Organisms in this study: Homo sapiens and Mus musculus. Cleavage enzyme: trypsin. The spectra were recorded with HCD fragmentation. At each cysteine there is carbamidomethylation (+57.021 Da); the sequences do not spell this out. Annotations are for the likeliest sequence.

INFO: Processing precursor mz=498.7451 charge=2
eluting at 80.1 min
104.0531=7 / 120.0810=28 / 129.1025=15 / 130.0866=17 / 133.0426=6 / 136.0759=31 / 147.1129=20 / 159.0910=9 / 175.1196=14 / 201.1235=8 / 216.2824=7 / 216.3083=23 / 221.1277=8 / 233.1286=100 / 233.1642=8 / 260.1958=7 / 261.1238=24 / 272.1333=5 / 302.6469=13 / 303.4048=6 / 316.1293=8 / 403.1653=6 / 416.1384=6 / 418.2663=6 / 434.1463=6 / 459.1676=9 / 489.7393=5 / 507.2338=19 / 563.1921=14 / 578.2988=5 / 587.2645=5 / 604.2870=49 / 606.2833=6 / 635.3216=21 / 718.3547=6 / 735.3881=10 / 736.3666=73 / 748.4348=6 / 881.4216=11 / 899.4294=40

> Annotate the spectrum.
147.1129 -> y1 +K, 260.1958 -> y2 +I, 418.2663 -> y4 +GT, 578.2988 -> y5 +C, 635.3216 -> y6 +G, 736.3666 -> y7 +T, 899.4294 -> y8 +Y, 261.1238 -> b2 +PY, 129.1025 -> y1-H2O, 130.0866 -> y1-NH3, 201.1235 -> y4-NH3++, 718.3547 -> y7-H2O, 881.4216 -> y8-H2O, 233.1286 -> a2, 489.7393 -> parent-H2O++, 133.0426 -> imm. C(cam), 136.0759 -> imm. Y

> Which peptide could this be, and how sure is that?
1) PYTGCGTIK (confidence 99%)

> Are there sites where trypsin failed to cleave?
Zero.

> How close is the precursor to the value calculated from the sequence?
The theoretical m/z is 498.7446, which gives an error of +1.0 ppm.

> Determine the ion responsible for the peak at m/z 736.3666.
The signal at m/z 736.3666 corresponds to y7, namely the last 7 residues (TGCGTIK), charge 1+.

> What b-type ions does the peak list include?
b2.